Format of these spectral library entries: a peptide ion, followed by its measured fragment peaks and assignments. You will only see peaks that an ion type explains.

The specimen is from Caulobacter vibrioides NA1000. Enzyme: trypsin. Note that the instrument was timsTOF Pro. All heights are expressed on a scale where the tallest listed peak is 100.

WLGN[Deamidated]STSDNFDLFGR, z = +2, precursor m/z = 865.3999
272.1764[10] a2
300.1710[22] b2
357.1882[13] b3
379.2109[6] y3
454.2014[4] b4-H2O
559.2493[12] b5
607.3158[15] y5
687.3112[5] y12^2
706.8054[4] y13-H2O^2
754.3882[22] y6
856.8703[16] precursor-NH3^2
868.4250[6] y7
983.4664[6] y8
1070.4962[12] y9
1412.6118[4] y13-H2O
1430.6201[100] y13
1543.7092[25] y14
Assignment confidence: 0.95

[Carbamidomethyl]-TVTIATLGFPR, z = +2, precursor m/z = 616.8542
230.1490[33] a2
255.1423[4] y2-NH3
258.1432[5] b2
341.1819[9] b3-H2O
359.1937[9] b3
402.2134[5] y3-NH3
419.2411[2] y3
454.2622[25] b4-H2O
476.2617[24] y4
543.3082[8] b5
589.3461[12] y5
607.8512[1] precursor-H2O^2
608.3471[2] precursor-NH3^2
626.3539[2] b6-H2O
644.3521[4] b6
672.3743[1] y6-H2O
690.3901[33] y6
761.4293[52] y7
874.5085[27] y8
957.5551[5] y9-H2O
958.5258[2] y9-NH3
975.5632[100] y9
1074.6356[5] y10
Assignment confidence: 0.85

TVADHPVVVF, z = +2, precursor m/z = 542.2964
265.1576[10] y2
296.1968[8] internal-PVV
410.2242[3] b8^2
496.2532[6] a5
524.2505[13] b5
560.3452[14] y5
603.2857[7] b6-H2O
621.3093[4] b6
702.3580[7] b7-H2O
720.3627[41] b7
791.4440[27] a8
801.4343[10] b8-H2O
819.4387[100] b8
883.4650[17] y8
918.5031[54] b9
Assignment confidence: 0.98

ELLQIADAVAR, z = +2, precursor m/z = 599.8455
215.1369[3] a2
243.1314[20] b2
338.2075[11] b3-H2O
345.2251[4] y3
355.2346[7] internal-LLQ
356.2234[5] b3
413.2325[19] y8-H2O^2
416.2605[30] y4
422.2337[8] y8^2
466.2632[11] b4-H2O
470.2757[3] y9-NH3^2
484.2727[34] b4
531.2842[31] y5
584.3164[3] y6-H2O
597.3563[5] b5
602.3234[100] y6
715.4080[94] y7
826.4351[21] y8-NH3
843.4675[73] y8
939.5269[6] y9-NH3
956.5512[18] y9
Assignment confidence: 0.99